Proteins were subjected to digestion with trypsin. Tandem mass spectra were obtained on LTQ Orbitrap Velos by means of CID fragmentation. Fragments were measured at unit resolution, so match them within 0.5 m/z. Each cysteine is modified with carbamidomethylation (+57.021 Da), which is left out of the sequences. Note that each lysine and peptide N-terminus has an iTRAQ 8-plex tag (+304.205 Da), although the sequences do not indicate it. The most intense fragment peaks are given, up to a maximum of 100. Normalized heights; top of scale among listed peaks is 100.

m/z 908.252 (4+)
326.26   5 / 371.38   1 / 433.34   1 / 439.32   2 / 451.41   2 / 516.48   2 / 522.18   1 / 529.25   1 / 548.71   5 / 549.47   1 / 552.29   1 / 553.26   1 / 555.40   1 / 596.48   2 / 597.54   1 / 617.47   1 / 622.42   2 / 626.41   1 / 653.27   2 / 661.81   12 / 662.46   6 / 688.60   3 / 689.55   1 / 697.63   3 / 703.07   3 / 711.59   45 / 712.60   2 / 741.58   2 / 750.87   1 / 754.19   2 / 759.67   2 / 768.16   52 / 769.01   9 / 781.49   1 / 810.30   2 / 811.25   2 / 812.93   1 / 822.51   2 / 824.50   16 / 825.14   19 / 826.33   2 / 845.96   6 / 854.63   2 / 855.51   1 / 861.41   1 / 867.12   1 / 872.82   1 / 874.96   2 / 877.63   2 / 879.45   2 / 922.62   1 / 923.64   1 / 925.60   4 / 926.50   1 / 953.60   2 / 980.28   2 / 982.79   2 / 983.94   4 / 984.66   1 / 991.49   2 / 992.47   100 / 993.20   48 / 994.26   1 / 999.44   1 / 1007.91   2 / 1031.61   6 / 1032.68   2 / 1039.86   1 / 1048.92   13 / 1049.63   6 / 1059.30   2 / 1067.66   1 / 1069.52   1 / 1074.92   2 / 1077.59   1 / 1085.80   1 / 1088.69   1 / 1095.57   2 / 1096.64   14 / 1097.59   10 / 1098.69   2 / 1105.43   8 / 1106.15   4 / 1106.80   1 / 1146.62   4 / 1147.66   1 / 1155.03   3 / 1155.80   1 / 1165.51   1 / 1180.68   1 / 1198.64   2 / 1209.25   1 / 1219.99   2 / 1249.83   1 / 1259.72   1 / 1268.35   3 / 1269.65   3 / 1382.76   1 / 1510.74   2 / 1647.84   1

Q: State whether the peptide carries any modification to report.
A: No modifications to list.

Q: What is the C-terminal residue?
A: K = lysine.

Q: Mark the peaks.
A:
m/z 516.48: y8^2
m/z 661.81: b10^2 or y17^3
m/z 711.59: b11^2
m/z 768.16: b12^2
m/z 824.50: b13^2
m/z 925.60: b6
m/z 926.50: b6 iso1
m/z 992.47: y17^2
m/z 1031.61: y8
m/z 1032.68: y8 iso1
m/z 1048.92: y18^2
m/z 1096.64: b8
m/z 1097.59: b8 iso1
m/z 1105.43: y19^2
m/z 1155.03: y20^2

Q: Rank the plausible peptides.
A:
  HIADLAGNPEVILPVPAFNVINGGSHAGNK | near certain

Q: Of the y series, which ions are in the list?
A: y8, y17, y18, y19 and y20.